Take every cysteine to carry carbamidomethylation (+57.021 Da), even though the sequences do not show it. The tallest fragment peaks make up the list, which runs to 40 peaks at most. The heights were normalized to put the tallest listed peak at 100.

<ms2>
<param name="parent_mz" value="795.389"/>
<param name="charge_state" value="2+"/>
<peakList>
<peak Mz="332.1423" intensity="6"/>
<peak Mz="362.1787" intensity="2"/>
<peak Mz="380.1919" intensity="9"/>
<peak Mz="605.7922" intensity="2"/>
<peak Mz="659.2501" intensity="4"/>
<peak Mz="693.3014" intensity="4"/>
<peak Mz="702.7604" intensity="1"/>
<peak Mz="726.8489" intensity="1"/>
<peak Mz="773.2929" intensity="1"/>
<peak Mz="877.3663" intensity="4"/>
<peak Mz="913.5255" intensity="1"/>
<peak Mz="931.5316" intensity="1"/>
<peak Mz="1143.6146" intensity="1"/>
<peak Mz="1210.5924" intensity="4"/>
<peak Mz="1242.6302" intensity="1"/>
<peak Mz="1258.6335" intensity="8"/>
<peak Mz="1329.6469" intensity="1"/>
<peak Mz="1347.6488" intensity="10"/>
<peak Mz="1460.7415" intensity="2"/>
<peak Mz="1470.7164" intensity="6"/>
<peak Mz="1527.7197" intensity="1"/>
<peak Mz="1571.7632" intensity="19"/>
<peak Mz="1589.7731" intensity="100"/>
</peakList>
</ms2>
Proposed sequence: ELHPVLKNPDDPDT
Estimated confidence: 0.99
Formula: C69H108N18O25
Calculated monoisotopic mass: 1588.7733 Da
Backbone bonds with an ion: 8 of 13
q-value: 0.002
Peptide ends: one end was not made by the enzyme
Explained peaks: 332.1423 (y3); 362.1787 (b3-H2O); 380.1919 (b3); 659.2501 (y6); 773.2929 (y7); 913.5255 (b8-H2O); 931.5316 (b8); 1143.6146 (b10); 1210.5924 (y11); 1258.6335 (b11); 1329.6469 (y12-H2O); 1347.6488 (y12); 1460.7415 (y13); 1470.7164 (b13); 1589.7731 (parent)

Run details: Biological source: Rattus norvegicus. The sample: material: mesenteric artery; extract: anti-acetylated tubulin immunoprecipitation, trypsin and Glu-C digest. Proteolysis was carried out with trypsin. MS/MS acquired on timsTOF Pro. Note that fragments of known charge are reported as if singly charged.